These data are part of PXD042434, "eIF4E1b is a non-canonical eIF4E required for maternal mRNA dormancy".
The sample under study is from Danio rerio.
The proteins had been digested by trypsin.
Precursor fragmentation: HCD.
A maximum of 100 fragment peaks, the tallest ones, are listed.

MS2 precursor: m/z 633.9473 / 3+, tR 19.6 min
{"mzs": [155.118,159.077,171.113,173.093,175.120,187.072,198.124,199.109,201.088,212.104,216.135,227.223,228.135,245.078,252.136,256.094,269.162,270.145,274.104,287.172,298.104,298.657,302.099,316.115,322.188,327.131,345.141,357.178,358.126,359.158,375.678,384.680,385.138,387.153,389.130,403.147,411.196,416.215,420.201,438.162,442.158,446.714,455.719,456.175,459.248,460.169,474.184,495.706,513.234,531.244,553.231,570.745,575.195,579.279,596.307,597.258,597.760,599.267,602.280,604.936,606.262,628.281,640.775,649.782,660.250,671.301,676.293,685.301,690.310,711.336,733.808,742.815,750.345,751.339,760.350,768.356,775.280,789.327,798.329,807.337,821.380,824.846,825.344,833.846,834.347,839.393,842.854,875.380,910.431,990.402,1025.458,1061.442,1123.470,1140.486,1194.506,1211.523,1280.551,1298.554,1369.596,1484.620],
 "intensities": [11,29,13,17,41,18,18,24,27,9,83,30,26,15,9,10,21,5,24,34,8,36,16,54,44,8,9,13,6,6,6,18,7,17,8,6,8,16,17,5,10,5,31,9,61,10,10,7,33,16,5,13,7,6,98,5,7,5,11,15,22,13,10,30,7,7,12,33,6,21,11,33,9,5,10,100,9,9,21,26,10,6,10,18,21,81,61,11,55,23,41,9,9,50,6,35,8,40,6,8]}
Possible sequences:
1) SKAEDASADDAAGDHHFR (prob. 99%)
Molecular formula: C77H114N26O31
Backbone bonds with an ion: 17 of 17
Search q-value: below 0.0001
Taxon: Danio rerio
Precursor neutral mass: 1898.820 Da
Residues the ladder does not order: none
What each peak is:
175.12,y1
322.19,y2
459.25,y3
596.31,y4
298.66,y4^2
711.34,y5
768.36,y6
384.68,y6^2
839.39,y7
420.20,y7^2
910.43,y8
455.72,y8^2
1025.46,y9
513.23,y9^2
1140.49,y10
570.75,y10^2
1211.52,y11
606.26,y11^2
1298.55,y12
649.78,y12^2
1369.60,y13
685.30,y13^2
1484.62,y14
742.82,y14^2
807.34,y15^2
842.85,y16^2
604.94,y17^3
216.14,b2
287.17,b3
416.22,b4
531.24,b5
602.28,b6
760.35,b8
875.38,b9
990.40,b10
495.71,b10^2
1061.44,b11
579.28,y4-NH3
750.35,y6-H2O
375.68,y6-H2O^2
821.38,y7-H2O
411.20,y7-H2O^2
446.71,y8-H2O^2
1194.51,y11-NH3
597.26,y11-H2O^2
1280.55,y12-H2O
640.78,y12-H2O^2
676.29,y13-H2O^2
733.81,y14-H2O^2
798.33,y15-H2O^2
833.85,y16-H2O^2
834.35,y16-NH3^2
198.12,b2-H2O
199.11,b2-NH3
269.16,b3-H2O
270.15,b3-NH3
671.30,b7-H2O
159.08,internal-AS
173.09,internal-AE-CO
187.07,internal-DA
201.09,internal-AE
245.08,internal-ED
256.09,internal-DAS-H2O
274.10,internal-DAS
298.10,internal-AED-H2O
302.10,internal-ADD
316.12,internal-AED
345.14,internal-DASA
387.15,internal-AEDA
389.13,internal-SADD
403.15,internal-EDAS
597.76,y11-H2O^2 isotope